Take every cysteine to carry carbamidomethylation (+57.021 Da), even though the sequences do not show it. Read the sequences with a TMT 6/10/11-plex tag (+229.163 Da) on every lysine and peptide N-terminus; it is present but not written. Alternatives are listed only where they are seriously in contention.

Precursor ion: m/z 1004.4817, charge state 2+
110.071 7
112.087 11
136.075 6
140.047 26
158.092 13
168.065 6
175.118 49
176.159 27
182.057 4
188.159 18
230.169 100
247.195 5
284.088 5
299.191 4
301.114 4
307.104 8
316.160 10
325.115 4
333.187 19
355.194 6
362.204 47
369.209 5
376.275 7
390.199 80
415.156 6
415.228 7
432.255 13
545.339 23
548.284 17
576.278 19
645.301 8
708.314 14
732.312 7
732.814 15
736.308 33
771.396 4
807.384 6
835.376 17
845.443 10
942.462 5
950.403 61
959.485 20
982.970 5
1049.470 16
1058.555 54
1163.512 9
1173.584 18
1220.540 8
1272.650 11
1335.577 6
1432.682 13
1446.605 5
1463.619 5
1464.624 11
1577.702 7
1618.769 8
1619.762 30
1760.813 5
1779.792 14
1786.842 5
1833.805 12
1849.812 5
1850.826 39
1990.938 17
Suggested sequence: CWCVDVNGNELVGTR
P(correct): 99%
PTMs: only the fixed ones
Molecular formula: C81[13C]4H135N24[15N]O27S2
Calculated monoisotopic mass: 2006.9505 Da
Mass error: -0.8 ppm
Backbone bonds with an ion: 12 of 14
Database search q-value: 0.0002
Protein match: Thyroglobulin type-1 domain-containing protein (NEMVEDRAFT_v1g107555, A7S7B6)
Residues: 123-137
Residues whose order the peaks leave open: N9-E10, G13-T14
Interpreted peaks:
| m/z | ion |
|---|---|
| 112.087 | Imm-R-NH3 |
| 158.092 | y1-NH3 |
| 175.118 | y1 |
| 230.169 | intact tag |
| 301.114 | int GNE |
| 316.160 | y3-NH3 |
| 333.187 | y3 |
| 362.204 | a1 |
| 390.199 | b1 |
| 415.156 | int NGNE |
| 415.228 | y4-NH3 |
| 432.255 | y4 |
| 545.339 | y5 |
| 548.284 | a2 |
| 576.278 | b2 |
| 708.314 | a3 |
| 736.308 | b3 |
| 771.396 | y7-NH3 |
| 807.384 | a4 |
| 835.376 | b4 |
| 845.443 | y8 |
| 942.462 | y9-NH3 |
| 950.403 | b5 |
| 959.485 | y9 |
| 1049.470 | b6 |
| 1058.555 | y10 |
| 1163.512 | b7 |
| 1173.584 | y11 |
| 1220.540 | b8 |
| 1272.650 | y12 |
| 1432.682 | y13 |
| 1446.605 | b10-NH3 |
| 1463.619 | b10 |
| 1618.769 | y14 |

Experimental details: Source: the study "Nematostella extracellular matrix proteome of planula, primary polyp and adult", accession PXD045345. The specimen is from Nematostella vectensis. Conditions of this sample: material: decellularized mesoglea (extracellular matrix). Proteins were digested with trypsin. For these measurements the instrument was Q Exactive.